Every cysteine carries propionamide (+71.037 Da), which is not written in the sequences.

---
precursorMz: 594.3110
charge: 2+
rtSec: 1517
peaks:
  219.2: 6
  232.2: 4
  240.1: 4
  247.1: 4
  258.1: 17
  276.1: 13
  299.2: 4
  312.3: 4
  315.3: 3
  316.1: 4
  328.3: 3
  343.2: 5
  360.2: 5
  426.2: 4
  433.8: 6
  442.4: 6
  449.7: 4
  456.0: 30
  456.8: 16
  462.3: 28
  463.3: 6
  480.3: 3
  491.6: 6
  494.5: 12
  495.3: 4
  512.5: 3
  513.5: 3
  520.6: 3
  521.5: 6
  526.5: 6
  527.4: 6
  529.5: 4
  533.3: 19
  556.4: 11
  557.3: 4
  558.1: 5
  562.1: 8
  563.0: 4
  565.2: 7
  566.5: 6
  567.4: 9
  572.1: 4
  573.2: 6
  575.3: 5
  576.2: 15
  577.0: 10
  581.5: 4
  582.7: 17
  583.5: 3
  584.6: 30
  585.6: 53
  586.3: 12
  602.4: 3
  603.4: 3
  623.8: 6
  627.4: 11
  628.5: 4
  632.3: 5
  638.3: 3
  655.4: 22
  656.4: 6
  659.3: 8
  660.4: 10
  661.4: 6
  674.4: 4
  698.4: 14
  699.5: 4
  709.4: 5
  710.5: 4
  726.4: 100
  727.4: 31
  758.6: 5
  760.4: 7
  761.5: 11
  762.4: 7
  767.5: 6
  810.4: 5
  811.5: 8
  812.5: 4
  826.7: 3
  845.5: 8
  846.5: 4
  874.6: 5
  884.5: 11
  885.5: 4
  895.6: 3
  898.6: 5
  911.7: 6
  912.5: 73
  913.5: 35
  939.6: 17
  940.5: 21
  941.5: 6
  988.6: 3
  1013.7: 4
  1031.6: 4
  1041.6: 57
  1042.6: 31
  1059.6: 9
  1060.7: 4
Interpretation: RGEVNVAWEK
How sure: very strong
Other contenders: n/a
Modifications: none | Chemical formula: C52H82N16O16 | Mass error: -1.7 ppm | Cleavages seen: 7 of 9 | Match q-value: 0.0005 | Observed mass: 1186.607 Da | Order taken from the database: G2-E3, V4-N5
Fragment ions: y2-H2O 258.1, y2 276.1, a3 315.3, b3 343.2, y3 462.3, y3 isotope 463.3, y4 533.3, b5 556.4, b5 isotope 557.3, precursor-H2O²⁺ 585.6, a6 627.4, y5 632.3, b6 655.4, b6 isotope 656.4, a7 698.4, b7-NH3 709.4, b7 726.4, b7 isotope 727.4, y7 845.5, y7 isotope 846.5, a8 884.5, b8 912.5, b8 isotope 913.5, y9 1031.6, b9 1041.6, b9 isotope 1042.6

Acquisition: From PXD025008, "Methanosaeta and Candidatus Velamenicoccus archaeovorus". Sample conditions: run type: fraction series; organism: Methanosaeta and Candidatus Velamenicoccus archaeovorus (enrichment culture); material: cells; medium: methanogenic medium with limonene as carbon source; extract: 10 000 S pellet (10kS cells); fraction: gel slice 02. Proteins were subjected to digestion with trypsin. Mass spectrometer: LTQ Orbitrap Velos. Fragmentation method: CID. MS2 resolution: low (0.5 m/z tolerance).